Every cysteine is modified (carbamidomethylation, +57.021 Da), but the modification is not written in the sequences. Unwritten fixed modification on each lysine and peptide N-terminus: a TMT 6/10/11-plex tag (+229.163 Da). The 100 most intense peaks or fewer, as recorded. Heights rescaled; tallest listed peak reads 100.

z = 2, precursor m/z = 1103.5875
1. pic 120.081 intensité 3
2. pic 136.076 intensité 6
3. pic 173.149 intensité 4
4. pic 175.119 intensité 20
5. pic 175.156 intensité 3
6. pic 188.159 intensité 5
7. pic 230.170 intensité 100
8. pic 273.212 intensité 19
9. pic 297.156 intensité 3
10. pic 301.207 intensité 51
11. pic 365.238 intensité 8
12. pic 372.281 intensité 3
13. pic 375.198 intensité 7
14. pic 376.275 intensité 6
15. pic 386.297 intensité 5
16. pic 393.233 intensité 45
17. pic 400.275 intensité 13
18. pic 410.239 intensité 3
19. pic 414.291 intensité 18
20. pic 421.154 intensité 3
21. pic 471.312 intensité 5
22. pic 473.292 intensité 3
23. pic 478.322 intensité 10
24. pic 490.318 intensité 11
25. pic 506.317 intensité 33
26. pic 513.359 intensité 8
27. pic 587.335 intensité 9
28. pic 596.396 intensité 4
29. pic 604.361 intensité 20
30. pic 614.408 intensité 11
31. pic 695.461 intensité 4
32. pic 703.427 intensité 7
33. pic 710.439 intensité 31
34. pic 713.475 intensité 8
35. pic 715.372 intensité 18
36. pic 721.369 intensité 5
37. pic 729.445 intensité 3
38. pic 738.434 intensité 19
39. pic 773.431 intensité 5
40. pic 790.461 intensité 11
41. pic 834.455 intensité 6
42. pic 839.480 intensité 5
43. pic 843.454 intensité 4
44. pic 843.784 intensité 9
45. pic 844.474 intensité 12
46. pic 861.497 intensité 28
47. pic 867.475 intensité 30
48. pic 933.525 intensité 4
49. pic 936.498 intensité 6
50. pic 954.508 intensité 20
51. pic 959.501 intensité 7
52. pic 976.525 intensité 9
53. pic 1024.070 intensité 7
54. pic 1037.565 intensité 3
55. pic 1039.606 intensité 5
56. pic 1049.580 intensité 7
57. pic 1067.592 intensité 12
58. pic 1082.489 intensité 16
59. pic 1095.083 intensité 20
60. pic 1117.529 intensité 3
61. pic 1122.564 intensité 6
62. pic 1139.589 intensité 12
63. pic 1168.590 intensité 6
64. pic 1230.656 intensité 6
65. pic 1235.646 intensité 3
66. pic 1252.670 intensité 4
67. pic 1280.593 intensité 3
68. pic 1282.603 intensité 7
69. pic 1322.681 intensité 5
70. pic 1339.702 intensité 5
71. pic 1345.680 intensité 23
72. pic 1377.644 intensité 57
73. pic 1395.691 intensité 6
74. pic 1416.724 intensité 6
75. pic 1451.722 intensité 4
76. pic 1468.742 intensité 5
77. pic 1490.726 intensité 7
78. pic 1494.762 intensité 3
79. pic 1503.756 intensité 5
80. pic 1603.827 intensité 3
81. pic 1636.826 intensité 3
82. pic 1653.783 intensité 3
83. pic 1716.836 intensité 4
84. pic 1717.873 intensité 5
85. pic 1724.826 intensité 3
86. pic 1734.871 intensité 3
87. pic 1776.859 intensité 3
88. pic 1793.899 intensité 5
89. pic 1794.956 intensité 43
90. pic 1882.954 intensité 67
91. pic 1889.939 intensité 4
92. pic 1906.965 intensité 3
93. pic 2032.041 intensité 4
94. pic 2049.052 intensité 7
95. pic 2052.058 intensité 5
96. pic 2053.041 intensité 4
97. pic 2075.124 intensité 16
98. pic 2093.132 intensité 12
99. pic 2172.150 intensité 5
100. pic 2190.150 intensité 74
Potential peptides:
1. ALGD[-18.0106]AVESIYDASVNKN (0.80)
2. something else (0.20)
Neutral mass: 2205.160 Da
Interpreted peaks: 230.170 (intact tag), 301.207 (b1), 710.439 (a6), 867.475 (b7), 861.497 (y6), 1345.680 (b11), 954.508 (b8), 1095.083 (parent-NH3 2+), 604.361 (y3), 738.434 (b6), 273.212 (a1), 414.291 (b2), 844.474 (y6-NH3), 1067.592 (b9), 1139.589 (y8), 490.318 (y2), 790.461 (y5), 587.335 (y3-NH3), 976.525 (y7), 703.427 (y4), 1049.580 (b9-H2O), 959.501 (y7-NH3), 936.498 (b8-H2O), 136.076 (immonium Y), 1416.724 (b12), 1122.564 (y8-NH3), 1230.656 (b10), 1322.681 (y10-NH3), 471.312 (b3), 773.431 (y5-NH3), 386.297 (a2), 1339.702 (y10), 1503.756 (b13), 839.480 (a7), 1468.742 (y11), 1252.670 (y9), 1451.722 (y11-NH3), 473.292 (y2-NH3), 1037.565 (b16 2+), 1235.646 (y9-NH3)

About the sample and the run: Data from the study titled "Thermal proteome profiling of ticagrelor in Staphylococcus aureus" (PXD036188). organism=Staphylococcus aureus. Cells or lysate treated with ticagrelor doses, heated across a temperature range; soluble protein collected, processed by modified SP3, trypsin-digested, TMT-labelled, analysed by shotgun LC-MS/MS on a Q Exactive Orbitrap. Sample details: tmt mix: ticagrelor doses and temperatures (2D thermal proteome profiling). Cleaved with trypsin. The mass spectrometer used for acquisition was Q Exactive.